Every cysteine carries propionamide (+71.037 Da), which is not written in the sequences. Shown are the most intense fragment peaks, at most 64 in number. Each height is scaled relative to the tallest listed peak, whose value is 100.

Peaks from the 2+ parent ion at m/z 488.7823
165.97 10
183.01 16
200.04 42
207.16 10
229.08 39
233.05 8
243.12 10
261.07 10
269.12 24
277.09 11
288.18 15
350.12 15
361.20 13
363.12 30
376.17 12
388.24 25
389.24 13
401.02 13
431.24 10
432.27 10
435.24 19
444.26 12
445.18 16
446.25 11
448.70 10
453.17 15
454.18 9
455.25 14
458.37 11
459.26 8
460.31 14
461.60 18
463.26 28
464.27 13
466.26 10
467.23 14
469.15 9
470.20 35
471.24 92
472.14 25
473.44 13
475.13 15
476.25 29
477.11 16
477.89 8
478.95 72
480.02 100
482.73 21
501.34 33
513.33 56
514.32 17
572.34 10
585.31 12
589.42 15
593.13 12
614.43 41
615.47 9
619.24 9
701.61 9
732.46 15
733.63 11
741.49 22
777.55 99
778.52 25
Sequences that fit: {"AQYLINVR": "99%"}
Formula: C44H73N13O12
Calculated monoisotopic mass: 975.5502 Da
Bond coverage: 4 of 7
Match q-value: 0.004
Specificity: one end was not made by the enzyme
Order not shown by the fragments: A1-Q2, N6-R8
Fragment ions:
480.02 precursor-H2O++
777.55 y6+
200.04 b2+
614.43 y5+
501.34 y4+
363.12 b3+
476.25 b4+
778.52 y6+ isotope
388.24 y3+
183.01 b2-NH3+
589.42 b5+
572.34 b5-NH3+
615.47 y5+ isotope

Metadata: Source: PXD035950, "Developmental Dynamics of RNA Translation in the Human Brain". Sample species: Homo sapiens. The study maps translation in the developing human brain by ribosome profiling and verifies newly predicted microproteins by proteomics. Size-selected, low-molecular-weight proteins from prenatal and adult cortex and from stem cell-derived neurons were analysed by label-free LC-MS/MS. Recorded for this sample: material: neurons. The protease here was trypsin. The spectra come from LTQ Orbitrap Velos, and fragmentation was by CID. Low-resolution MS/MS; allow 0.5 m/z on fragment masses.